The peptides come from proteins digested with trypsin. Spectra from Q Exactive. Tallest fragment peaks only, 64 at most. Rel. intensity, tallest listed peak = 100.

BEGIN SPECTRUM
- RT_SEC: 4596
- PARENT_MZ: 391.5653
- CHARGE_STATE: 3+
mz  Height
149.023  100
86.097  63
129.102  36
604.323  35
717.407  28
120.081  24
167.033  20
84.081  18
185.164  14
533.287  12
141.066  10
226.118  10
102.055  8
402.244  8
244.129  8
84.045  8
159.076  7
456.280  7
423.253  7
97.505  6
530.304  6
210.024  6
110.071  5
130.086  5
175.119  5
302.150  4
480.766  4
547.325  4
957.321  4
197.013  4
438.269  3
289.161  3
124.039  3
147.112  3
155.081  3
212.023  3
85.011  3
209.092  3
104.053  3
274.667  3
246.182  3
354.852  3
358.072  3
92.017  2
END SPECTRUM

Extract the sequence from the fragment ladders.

The precursor at m/z 391.5653 with charge 3+ has a neutral mass of 1171.674 Da.

y ions: C-terminus first, starting mass water plus a proton (19.018):
y1 175.119: +156.101 = R
y2 289.161: +114.042 = N
y3 402.244: +113.083 = L/I
y4 533.287: +131.043 = M
y5 604.323: +71.036 = A
y6 717.407: +113.084 = L/I
MH+ - last y ion: 455.27 = an open gap

Result: [455.27 Da]LAMLNR, incomplete where a mass is shown. Any L could be I.

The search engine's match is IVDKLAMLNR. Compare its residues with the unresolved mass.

Gap 455.27 -> IVDK (455.274)
The peptide's calculated mass is 1171.675 Da.

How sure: high
Peaks accounted for:
- 84.08: immonium K-NH3
- 86.10: immonium L/I
- 104.05: immonium M
- 175.12: y1
- 185.16: a2
- 289.16: y2
- 402.24: y3
- 423.25: y7++
- 438.27: b4-H2O
- 456.28: b4
- 480.77: y8++
- 530.30: y9++
- 533.29: y4
- 604.32: y5
- 717.41: y6